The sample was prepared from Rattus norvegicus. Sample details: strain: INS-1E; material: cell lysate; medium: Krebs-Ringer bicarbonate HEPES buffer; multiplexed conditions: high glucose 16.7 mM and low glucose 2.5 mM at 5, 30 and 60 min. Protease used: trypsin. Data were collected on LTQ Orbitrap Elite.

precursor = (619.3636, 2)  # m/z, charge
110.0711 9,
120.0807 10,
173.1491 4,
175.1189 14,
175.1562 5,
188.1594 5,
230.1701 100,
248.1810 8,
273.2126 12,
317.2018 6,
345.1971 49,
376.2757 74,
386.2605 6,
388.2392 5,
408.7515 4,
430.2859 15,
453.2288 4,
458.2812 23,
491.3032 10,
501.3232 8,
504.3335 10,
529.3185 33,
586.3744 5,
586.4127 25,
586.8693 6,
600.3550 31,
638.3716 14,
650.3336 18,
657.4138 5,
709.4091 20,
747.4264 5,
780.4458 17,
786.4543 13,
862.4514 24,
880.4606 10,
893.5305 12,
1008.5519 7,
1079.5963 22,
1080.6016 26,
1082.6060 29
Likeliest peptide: [+229.1629]-DLAAFDK[+229.1629]
Chance of being right: 0.99
Alternatives: none close
PTMs: a TMT 6/10/11-plex tag on the N-terminus and a TMT 6/10/11-plex tag on K7 | Elemental formula: C51[13C]8H94N10[15N]2O16 | Monoisotopic mass: 1236.7120 Da | Cleavages seen: 6 of 6 | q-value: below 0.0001 | Species: Rattus norvegicus | Neutral mass: 1236.713 Da | Residues whose order the peaks leave open: none
Peaks accounted for: 376.2757 y1+, 491.3032 y2+, 638.3716 y3+, 709.4091 y4+, 780.4458 y5+, 893.5305 y6+, 345.1971 b1+, 458.2812 b2+, 529.3185 b3+, 600.3550 b4+, 747.4264 b5+, 862.4514 b6+, 317.2018 a1+, 430.2859 a2+, 501.3232 a3+, 120.0807 immonium F, 230.1701 intact tag